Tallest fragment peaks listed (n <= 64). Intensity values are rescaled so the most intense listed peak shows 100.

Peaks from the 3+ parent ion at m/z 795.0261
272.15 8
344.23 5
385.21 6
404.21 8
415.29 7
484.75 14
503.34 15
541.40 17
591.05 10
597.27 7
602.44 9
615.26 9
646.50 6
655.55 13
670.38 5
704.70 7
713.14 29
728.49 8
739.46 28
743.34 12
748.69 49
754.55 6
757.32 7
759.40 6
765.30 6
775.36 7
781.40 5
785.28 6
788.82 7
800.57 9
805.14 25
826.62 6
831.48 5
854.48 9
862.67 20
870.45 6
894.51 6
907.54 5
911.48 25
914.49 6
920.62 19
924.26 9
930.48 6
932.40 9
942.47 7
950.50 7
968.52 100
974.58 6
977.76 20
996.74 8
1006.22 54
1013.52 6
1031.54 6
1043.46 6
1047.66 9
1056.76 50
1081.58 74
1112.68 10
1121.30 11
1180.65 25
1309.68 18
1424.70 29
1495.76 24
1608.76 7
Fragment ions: {"y3": 404.21, "y4": 503.34, "y6": 739.46, "y7": 854.48, "y8": 911.48, "y9": 968.52, "y9²⁺": 484.75, "y10": 1081.58, "y10²⁺": 541.40, "y11": 1180.65, "y11²⁺": 591.05, "y12": 1309.68, "y12²⁺": 655.55, "y13": 1424.70, "y13²⁺": 713.14, "y14": 1495.76, "y14²⁺": 748.69, "y15": 1608.76, "y15²⁺": 805.14, "y16²⁺": 862.67, "y18²⁺": 977.76, "y19²⁺": 1006.22, "y20²⁺": 1056.76, "y21²⁺": 1121.30, "b3": 272.15, "b8": 775.36, "y8-NH3": 894.51, "y9-H2O": 950.50, "b8-H2O": 757.32, "b9-H2O": 870.45, "y5 or b12²⁺": 602.44, "b19-H2O²⁺ or b19-NH3²⁺": 932.40, "b21²⁺ or y20-H2O²⁺": 1047.66}
Top hit: AAETGDDDLADEVIGGDHVVNDR [0.99]
Mods: none | Chemical formula: C96H151N29O42 | Error: -0.3 ppm | Share of listed intensity explained: 77% | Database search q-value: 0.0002 | Measured neutral mass: 2382.056 Da

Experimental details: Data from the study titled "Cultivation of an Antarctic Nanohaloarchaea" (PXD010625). Sample details: run type: fraction series; organism: Candidatus Nanohaloarchaeum antarcticus with Halorubrum lacusprofundi (enrichment co-culture); material: cells (whole cell protein extract); extract: SDS-PAGE gel slice, in-gel trypsin digest; fraction: gel slice below 52 kDa. Proteins were cut into peptides with trypsin. Acquisition instrument: Orbitrap Fusion Lumos. Low-resolution MS/MS; allow 0.5 m/z on fragment masses.